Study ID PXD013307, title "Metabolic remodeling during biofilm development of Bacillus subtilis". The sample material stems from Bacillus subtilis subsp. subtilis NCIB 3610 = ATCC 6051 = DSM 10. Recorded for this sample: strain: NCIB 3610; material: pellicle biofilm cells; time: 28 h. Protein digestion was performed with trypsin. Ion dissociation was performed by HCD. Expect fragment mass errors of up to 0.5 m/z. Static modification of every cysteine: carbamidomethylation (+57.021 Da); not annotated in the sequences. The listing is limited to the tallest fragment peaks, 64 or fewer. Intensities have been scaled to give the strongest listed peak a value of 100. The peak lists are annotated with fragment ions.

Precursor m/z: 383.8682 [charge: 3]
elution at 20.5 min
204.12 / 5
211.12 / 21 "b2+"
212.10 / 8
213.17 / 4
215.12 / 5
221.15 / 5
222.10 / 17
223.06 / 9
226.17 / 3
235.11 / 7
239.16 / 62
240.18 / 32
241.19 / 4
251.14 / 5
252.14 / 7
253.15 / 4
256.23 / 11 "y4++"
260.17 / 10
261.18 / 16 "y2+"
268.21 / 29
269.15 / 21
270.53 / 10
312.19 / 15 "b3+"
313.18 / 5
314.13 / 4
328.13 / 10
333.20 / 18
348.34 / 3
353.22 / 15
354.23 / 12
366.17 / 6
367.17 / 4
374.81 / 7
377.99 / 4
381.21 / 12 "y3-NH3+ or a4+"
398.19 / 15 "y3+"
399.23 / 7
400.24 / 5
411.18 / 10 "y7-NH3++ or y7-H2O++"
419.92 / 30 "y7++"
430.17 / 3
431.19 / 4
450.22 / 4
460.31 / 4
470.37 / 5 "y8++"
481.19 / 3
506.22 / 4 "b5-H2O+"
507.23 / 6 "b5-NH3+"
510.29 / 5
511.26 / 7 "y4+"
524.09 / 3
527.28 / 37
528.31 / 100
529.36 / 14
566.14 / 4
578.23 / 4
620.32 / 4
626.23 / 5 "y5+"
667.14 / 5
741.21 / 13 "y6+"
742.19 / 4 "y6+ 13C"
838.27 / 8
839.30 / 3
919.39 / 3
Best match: PLTPN[+0.9840]DIHNK (98%)
Error: +0.2 ppm | Backbone bonds with an ion: 7 of 9 | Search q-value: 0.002 | Protein match: Septum site-determining protein DivIVA (divIVA, P71021) | Taxon: Bacillus subtilis